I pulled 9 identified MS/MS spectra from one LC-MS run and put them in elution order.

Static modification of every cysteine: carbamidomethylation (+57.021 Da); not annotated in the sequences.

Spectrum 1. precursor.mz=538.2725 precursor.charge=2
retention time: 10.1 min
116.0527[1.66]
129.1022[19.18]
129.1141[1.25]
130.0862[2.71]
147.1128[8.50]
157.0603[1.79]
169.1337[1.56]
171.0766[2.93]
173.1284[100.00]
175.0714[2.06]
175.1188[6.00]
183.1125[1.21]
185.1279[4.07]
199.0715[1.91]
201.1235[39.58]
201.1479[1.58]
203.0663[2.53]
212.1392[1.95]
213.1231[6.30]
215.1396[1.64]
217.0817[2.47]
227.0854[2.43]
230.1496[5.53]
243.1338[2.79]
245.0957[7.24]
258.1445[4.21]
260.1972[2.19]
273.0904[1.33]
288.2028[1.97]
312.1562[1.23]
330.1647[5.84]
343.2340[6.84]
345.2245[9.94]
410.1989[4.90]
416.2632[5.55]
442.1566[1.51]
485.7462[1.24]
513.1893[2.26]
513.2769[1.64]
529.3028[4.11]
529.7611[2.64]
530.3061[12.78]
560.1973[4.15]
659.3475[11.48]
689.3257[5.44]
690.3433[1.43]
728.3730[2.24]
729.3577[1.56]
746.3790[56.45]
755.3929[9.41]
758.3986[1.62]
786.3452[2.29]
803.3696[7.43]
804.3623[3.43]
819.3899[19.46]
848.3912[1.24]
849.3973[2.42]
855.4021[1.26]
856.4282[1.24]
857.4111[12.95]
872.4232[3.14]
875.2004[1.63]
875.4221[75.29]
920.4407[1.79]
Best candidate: SLESENAGLR (0.99)
What each peak is: y1 at 175.12, y2 at 288.20, y3 at 345.22, y4 at 416.26, y5 at 530.31, y6 at 659.35, y7 at 746.38, y8 at 875.42, b2 at 201.12, b3 at 330.16, y5-17 at 513.28, y7-18 at 728.37, y7-17 at 729.36, y8-18 at 857.41, y9-18(2+) at 485.75, b2-18 at 183.11, b3-18 at 312.16, a2 at 173.13, parent-17(2+) at 529.76, int. ES-18 at 199.07, int. LE-28 at 215.14, int. ES at 217.08, int. LE at 243.13, R immonium at 129.11

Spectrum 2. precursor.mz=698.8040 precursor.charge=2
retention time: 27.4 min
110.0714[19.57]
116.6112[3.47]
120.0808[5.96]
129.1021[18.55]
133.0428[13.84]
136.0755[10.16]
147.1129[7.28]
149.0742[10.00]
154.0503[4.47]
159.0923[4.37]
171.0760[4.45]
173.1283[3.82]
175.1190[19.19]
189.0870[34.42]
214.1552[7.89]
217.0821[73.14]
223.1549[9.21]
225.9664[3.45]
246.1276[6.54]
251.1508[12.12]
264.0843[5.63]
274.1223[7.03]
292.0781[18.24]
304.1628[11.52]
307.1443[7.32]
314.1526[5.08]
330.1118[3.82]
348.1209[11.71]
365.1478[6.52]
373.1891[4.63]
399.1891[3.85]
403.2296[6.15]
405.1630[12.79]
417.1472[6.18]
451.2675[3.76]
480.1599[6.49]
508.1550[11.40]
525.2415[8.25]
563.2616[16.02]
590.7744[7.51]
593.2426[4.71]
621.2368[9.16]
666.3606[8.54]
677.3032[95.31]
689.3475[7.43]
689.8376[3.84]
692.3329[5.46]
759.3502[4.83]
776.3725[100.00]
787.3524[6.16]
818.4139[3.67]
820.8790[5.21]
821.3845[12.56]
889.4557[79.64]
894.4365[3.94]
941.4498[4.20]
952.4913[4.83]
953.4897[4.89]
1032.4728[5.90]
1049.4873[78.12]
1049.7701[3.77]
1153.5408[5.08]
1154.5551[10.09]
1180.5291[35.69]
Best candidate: SEMCLVNCVER (0.99)
What each peak is: y1 at 175.12, y2 at 304.16, y3 at 403.23, y4 at 563.26, y5 at 677.30, y6 at 776.37, y7 at 889.46, y8 at 1049.49, y9 at 1180.53, b2 at 217.08, b3 at 348.12, b4 at 508.16, b5 at 621.24, y6-17 at 759.35, b3-18 at 330.11, a2 at 189.09, a4 at 480.16, a5 at 593.24, int. CL-28 at 246.13, int. MC-28 at 264.08, int. CL at 274.12, int. MC at 292.08, int. CLV at 373.19, int. MCL at 405.16, C(cam) immonium at 133.04

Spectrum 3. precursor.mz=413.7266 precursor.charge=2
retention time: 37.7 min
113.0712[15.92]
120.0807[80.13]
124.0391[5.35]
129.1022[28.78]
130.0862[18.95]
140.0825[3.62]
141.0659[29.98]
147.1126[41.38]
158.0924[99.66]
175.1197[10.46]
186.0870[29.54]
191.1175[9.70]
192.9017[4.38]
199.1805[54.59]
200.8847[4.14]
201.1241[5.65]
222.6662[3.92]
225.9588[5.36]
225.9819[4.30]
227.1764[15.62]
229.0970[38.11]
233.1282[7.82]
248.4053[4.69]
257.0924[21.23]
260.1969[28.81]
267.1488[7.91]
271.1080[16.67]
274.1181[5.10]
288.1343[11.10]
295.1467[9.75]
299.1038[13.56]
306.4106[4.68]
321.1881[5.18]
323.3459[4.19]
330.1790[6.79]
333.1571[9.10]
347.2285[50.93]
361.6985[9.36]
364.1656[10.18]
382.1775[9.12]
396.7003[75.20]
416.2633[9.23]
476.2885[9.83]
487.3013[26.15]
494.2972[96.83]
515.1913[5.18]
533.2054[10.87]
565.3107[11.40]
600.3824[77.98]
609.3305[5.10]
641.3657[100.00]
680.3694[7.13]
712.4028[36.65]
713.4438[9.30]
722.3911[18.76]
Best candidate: NAFFSLK (0.99)
What each peak is: y1 at 147.11, y2 at 260.20, y3 at 347.23, y4 at 494.30, y5 at 641.37, y5(2+) at 321.19, y6 at 712.40, b2 at 186.09, b3 at 333.16, y1-18 at 129.10, y1-17 at 130.09, y4-18 at 476.29, a2 at 158.09, int. SL at 201.12, int. FF-28 at 267.15, int. FF at 295.15, int. FFS-18 at 364.17, int. FFS at 382.18, F immonium at 120.08

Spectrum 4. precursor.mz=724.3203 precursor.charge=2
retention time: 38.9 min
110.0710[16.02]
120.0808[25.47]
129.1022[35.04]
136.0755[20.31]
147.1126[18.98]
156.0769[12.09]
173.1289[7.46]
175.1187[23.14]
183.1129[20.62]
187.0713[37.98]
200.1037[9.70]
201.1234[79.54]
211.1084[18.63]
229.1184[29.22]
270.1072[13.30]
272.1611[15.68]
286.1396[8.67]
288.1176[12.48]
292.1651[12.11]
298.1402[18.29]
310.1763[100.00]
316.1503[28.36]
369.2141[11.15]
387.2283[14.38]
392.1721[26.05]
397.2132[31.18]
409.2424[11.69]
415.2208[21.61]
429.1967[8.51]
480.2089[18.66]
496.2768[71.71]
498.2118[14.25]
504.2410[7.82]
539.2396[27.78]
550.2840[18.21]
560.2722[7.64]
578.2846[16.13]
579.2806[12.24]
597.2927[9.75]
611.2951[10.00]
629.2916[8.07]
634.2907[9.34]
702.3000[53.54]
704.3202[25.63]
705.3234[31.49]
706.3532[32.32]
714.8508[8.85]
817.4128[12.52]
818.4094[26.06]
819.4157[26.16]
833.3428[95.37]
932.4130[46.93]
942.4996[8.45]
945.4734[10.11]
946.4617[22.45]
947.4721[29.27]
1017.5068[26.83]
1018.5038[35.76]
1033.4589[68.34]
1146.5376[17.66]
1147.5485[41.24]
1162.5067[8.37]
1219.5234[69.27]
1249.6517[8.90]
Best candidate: EVGETVMYFGCR (0.99)
What each peak is: y1 at 175.12, y3 at 392.17, y4 at 539.24, y5 at 702.30, y6 at 833.34, y7 at 932.41, y8 at 1033.46, y9 at 1162.51, y10 at 1219.52, b2 at 229.12, b3 at 286.14, b2-18 at 211.11, b6-18 at 597.29, a2 at 201.12, int. GET-18 at 270.11, int. GET at 288.12, F immonium at 120.08, Y immonium at 136.08

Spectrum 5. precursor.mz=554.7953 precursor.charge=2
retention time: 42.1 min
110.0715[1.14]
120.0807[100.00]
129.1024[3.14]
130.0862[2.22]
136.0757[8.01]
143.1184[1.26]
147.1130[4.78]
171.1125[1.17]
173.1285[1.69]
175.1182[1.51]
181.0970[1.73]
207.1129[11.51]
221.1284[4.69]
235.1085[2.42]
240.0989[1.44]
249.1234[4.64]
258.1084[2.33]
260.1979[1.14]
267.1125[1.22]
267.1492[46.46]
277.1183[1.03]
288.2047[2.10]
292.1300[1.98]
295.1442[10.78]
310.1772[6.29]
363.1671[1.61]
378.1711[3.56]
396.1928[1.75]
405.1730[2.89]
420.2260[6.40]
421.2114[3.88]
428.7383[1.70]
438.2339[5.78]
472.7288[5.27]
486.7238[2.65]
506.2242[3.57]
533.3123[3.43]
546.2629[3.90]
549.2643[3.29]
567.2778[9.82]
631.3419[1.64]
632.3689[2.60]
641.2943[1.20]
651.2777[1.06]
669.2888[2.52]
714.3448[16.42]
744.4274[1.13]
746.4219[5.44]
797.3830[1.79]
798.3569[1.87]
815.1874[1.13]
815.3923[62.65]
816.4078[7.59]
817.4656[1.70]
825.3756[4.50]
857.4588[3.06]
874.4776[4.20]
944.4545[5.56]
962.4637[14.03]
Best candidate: SFQNVLCLK (0.99)
What each peak is: y1 at 147.11, y2 at 260.20, y3 at 420.23, y4 at 533.31, y5 at 632.37, y6 at 746.42, y7 at 874.48, b2 at 235.11, b3 at 363.17, b8 at 962.46, y1-18 at 129.10, y1-17 at 130.09, y7-17 at 857.46, b8-18 at 944.45, a2 at 207.11, F immonium at 120.08
Looks chimeric with: FFTFEQYK [z=2] - b2 at 295.14, y2 at 310.18, b3 at 396.19, y3 at 438.23, y4 at 567.28, y5 at 714.34, y6 at 815.39

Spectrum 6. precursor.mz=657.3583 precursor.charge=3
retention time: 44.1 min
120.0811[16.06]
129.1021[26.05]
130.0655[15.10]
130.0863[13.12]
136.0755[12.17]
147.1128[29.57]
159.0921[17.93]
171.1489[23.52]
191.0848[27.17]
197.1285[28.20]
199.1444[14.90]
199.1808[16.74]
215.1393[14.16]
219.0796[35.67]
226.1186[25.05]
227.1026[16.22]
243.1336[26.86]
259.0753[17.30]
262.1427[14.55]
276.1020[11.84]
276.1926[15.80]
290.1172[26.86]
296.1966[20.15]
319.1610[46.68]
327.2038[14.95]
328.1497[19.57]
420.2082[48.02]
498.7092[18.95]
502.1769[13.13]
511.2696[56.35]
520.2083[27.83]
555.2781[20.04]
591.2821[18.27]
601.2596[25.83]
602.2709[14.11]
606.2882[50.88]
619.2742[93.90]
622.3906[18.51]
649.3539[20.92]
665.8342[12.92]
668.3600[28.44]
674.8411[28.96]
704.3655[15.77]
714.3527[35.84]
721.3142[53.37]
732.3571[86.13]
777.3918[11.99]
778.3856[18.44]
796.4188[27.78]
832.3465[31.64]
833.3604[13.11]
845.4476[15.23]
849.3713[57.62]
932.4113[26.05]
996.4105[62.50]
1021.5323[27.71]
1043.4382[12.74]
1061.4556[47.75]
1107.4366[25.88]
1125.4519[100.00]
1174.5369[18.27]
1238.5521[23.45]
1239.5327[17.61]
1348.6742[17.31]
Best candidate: VVQPVVPETPQFTSTNVK (0.90)
What each peak is: y1 at 147.11, y6 at 649.35, y7 at 796.42, y9 at 1021.53, y9(2+) at 511.27, y12 at 1348.67, y12(2+) at 674.84, b2 at 199.14, b3 at 327.20, b6 at 622.39, y1-18 at 129.10, y1-17 at 130.09, y12-18(2+) at 665.83, a2 at 171.15, F immonium at 120.08
Looks chimeric with: M(+15.99)AATEVLIEM(+15.99)QDWTGDK [z=3] - b2 at 219.08, b3 at 290.12, y3 at 319.16, y4 at 420.21, b5 at 520.21, y5 at 606.29, b6 at 619.27, y6 at 721.31, b7 at 732.36, b8 at 845.45, y7 at 849.37, y8 at 996.41, y9 at 1125.45

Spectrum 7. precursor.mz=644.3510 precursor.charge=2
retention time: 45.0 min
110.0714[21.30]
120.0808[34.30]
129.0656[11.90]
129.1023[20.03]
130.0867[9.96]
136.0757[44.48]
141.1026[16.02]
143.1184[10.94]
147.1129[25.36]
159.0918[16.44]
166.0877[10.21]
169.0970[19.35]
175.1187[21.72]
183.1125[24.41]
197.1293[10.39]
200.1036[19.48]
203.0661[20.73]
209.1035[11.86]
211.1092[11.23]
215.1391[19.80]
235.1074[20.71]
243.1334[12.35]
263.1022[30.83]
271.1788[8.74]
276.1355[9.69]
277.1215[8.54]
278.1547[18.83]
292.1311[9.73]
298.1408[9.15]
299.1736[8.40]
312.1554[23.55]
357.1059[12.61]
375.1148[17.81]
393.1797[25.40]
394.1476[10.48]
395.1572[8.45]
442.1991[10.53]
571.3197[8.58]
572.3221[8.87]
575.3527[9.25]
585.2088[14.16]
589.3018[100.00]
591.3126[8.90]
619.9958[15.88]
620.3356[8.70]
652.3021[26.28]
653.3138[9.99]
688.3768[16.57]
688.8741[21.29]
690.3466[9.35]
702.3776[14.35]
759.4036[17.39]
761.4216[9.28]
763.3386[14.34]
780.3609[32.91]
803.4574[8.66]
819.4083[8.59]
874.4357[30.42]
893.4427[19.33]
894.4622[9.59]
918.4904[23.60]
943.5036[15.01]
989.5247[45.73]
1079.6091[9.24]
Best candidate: AGAVADEVLSSIR (0.90)
What each peak is: y1 at 175.12, y5 at 575.35, y7 at 803.46, y8 at 918.49, y9 at 989.52, b2 at 129.07, b3 at 200.10, b4 at 299.17, y2-17 at 271.18, y11-18(2+) at 571.32

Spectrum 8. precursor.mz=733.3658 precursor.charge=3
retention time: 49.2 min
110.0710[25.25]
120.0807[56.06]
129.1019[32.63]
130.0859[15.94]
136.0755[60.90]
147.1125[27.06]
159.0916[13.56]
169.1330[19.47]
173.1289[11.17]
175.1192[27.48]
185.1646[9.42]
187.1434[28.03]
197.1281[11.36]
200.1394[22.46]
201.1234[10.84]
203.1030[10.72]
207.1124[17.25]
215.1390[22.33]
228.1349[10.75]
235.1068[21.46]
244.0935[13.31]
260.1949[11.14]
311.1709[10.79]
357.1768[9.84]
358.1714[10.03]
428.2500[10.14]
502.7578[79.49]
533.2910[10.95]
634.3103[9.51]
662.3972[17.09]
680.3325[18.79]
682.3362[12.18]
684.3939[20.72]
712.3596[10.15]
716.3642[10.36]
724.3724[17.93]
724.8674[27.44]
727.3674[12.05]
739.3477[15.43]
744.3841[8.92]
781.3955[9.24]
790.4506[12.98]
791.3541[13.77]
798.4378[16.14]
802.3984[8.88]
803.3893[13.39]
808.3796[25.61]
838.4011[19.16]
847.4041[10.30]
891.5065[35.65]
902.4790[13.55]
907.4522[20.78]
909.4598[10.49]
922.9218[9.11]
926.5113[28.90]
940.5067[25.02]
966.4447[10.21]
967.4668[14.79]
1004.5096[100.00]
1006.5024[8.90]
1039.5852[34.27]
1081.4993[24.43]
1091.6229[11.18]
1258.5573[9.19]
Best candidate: AYFTQQVGADLPVQM(+15.99)GSELK (0.99)
What each peak is: y1 at 147.11, y2 at 260.19, y5 at 533.29, y6 at 680.33, y7 at 808.38, y8 at 907.45, y9 at 1004.51, y9(2+) at 502.76, b2 at 235.11, b6 at 739.35, b7 at 838.40, b10 at 1081.50, y1-18 at 129.10, y1-17 at 130.09, y7-64 at 744.38, y7-17 at 791.35, y9-64 at 940.51, a2 at 207.11, parent-18(3+) at 727.37, int. PV-28 at 169.13, int. PV at 197.13, int. QV-28 at 200.14, int. QV at 228.13, int. GAD at 244.09, int. GADL at 357.18, int. TQQ at 358.17, F immonium at 120.08, Y immonium at 136.08

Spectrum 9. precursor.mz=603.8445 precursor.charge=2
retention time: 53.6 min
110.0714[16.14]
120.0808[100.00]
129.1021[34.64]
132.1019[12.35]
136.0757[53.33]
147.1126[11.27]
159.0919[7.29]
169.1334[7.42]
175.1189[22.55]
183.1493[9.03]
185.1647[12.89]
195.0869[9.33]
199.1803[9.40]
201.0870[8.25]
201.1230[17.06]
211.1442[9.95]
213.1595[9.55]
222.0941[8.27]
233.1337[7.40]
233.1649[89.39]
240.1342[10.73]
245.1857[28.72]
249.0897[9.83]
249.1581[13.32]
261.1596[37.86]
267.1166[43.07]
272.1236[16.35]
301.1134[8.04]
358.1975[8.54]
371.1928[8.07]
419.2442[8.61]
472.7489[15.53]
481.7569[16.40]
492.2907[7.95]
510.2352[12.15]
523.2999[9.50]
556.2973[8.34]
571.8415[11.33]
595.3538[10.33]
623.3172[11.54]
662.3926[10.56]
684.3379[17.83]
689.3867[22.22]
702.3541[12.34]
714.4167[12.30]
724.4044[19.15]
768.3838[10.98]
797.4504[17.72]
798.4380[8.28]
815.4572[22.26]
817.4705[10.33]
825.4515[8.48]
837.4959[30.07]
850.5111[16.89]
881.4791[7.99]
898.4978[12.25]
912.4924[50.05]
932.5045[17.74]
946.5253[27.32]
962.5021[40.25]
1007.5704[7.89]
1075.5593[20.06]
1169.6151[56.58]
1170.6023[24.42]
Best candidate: FLEKPVTM(+15.99)LL (0.99)
What each peak is: y1 at 132.10, y2 at 245.19, y6 at 689.39, y8 at 946.53, b2 at 261.16, b6 at 714.42, b7 at 815.46, b8 at 962.50, b8(2+) at 481.76, b7-18 at 797.45, b7-17 at 798.44, b8-64 at 898.50, b8-18(2+) at 472.75, a2 at 233.16, parent-64(2+) at 571.84, F immonium at 120.08

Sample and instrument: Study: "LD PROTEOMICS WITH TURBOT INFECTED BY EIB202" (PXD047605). The origin of the sample is Scophthalmus maximus. Sample conditions: material: liver lipid droplets; time: 48 hours post-injection; treatment: PBS injection (control). Digestion: trypsin. Instrument: Q Exactive HF; fragmentation: HCD.